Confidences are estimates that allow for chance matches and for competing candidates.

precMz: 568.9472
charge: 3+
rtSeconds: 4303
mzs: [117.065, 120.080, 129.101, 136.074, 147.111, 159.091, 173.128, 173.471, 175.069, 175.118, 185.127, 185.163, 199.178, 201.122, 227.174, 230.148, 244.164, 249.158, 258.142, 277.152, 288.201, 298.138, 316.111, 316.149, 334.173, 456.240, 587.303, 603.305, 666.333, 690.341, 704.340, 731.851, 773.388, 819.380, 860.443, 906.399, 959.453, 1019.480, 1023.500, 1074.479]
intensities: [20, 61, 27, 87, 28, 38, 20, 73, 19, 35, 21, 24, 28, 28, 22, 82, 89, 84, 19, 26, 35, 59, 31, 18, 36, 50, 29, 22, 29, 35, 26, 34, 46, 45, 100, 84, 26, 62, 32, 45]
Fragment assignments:
- 175.118: y1
- 603.305: y5
- 704.340: y6
- 819.380: y7
- 906.399: y8
- 1019.480: y9
- 258.142: b2
- 117.065: a1
- 230.148: a2
- 298.138: internal ISD-H2O
- 316.111: internal EDA
- 316.149: internal ISD
- 120.080: Imm-F
Candidates:
* [Carbamidomethyl]-SLEDAIISDTSGHFR (confidence 40%)
* SLE[Carbamidomethyl]DAIISDTSGHFR (confidence 10%)
* SLED[Carbamidomethyl]AIISDTSGHFR (confidence 5%)

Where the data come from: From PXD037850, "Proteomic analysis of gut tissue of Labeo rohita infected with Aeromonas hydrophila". The origin of the sample is Labeo rohita. Conditions of this sample: material: intestine tissue; treatment: vehicle (PBS injection); time: 48 hours post infection. Protein cleavage by trypsin. Instrument: Orbitrap Fusion; fragmentation: HCD.